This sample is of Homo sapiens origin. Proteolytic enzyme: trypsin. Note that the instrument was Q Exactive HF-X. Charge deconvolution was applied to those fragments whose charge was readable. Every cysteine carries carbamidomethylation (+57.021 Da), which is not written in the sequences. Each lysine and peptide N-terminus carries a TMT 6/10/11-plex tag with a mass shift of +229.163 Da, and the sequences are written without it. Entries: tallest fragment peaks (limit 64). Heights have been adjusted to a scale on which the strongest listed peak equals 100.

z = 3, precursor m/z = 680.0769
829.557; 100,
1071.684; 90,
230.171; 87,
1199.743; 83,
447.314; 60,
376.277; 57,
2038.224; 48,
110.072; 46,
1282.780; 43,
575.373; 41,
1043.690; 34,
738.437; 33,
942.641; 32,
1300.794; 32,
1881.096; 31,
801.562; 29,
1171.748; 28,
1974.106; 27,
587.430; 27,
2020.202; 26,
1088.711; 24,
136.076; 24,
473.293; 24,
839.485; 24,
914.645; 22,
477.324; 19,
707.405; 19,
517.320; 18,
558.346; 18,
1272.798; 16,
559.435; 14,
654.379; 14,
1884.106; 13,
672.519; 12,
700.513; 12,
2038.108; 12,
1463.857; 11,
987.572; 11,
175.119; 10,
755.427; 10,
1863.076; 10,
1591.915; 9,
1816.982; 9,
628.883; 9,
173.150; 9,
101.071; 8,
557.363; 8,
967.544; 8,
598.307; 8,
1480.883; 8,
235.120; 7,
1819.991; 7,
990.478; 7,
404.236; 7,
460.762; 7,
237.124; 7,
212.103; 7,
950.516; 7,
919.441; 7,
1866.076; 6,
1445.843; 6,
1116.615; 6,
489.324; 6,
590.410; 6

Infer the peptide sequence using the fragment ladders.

With m/z 680.0769 and charge 3+, the precursor has a neutral mass of 2037.209 Da.

For the y series, read from the C-terminus and start from water plus a proton (19.018):
y1 376.277: +357.259 = K(+229.16)
y2 447.314: +71.037 = A
y3 575.373: +128.059 = Q
y4 738.437: +163.064 = Y
y5 839.485: +101.048 = T
y6 967.544: +128.059 = Q
The gap from the last y ion to the whole peptide (MH+) is 1070.67, which corresponds to a gap, not read here

Here is the b series, read from the N-terminus and starting from a proton (1.007):
b1 587.430: +586.423 = K(+229.16) with the terminal +229.16
b2 700.513: +113.083 = L/I
b3 829.557: +129.044 = E
b4 942.641: +113.084 = L/I
b5 1071.684: +129.043 = E
b6 1199.743: +128.059 = Q
b7 1300.794: +101.051 = T
b8 1463.857: +163.063 = Y
b9 1591.915: +128.058 = Q
Spacing between the final b ion and MH+ minus water: 428.29 = possibly A + K(+229.16)

The peptide matched here is KLELEQTYQAK; its mass is calculated as 2037.208 Da. The ladders do not distinguish L from I.

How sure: high
Interpreted peaks: 376.28 y1, 447.31 y2, 575.37 y3, 738.44 y4, 839.49 y5, 967.54 y6, 587.43 b1, 700.51 b2, 829.56 b3, 942.64 b4, 1071.68 b5, 1199.74 b6, 1300.79 b7, 1463.86 b8, 1591.92 b9, 557.36 y3-18, 558.35 y3-17, 950.52 y6-17, 1282.78 b7-18, 1445.84 b8-18, 559.44 a1, 672.52 a2, 801.56 a3, 914.65 a4, 1043.69 a5, 1171.75 a6, 1272.80 a7, 2038.22 prec, 101.07 immonium Q, 136.08 immonium Y, 230.17 intact tag